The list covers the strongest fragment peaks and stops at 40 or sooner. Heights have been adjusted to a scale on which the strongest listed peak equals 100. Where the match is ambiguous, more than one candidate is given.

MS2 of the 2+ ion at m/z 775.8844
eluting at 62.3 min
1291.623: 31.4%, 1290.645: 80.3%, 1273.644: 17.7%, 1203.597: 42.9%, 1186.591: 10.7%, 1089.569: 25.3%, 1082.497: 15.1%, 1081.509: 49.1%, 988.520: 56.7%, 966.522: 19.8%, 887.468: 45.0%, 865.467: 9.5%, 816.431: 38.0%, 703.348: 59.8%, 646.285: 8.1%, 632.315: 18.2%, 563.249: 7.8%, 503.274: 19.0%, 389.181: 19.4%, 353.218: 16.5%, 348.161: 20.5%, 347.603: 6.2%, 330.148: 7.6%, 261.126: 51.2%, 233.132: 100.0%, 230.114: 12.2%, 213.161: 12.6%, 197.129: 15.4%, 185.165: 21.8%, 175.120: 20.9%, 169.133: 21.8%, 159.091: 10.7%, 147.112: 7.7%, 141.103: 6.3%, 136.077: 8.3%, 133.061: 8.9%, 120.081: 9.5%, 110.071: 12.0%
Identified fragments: 233.132 (a2); 1290.645 (y12); 703.348 (y6); 988.520 (y9); 261.126 (b2); 887.468 (y8); 1203.597 (y11); 816.431 (y7); 1089.569 (y10); 175.120 (y1); 348.161 (b3); 503.274 (y4); 632.315 (y5); 197.129 (b2-64); 1186.591 (y11-17); 159.091 (Imm-W); 646.285 (b6-18); 563.249 (b5); 330.148 (b3-18)
Call: M(ox)LSNTTAIAEAWAR (near certain, 99%)
Chemical formula: C66H107N19O22S; Monoisotopic mass: 1549.7559 Da; Matched intensity: 68%; Cleavages seen: 10 of 13; Stretches of unproven order: M1-L2, A11-A13

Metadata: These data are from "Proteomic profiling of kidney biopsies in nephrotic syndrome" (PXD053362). Sampled organism(s): Homo sapiens. Recorded for this sample: material: laser-microdissected kidney biopsy tissue (FFPE); clinical group: idiopathic nephrotic syndrome. Cleavage enzyme: trypsin. Acquired on Orbitrap Exploris 480 with HCD.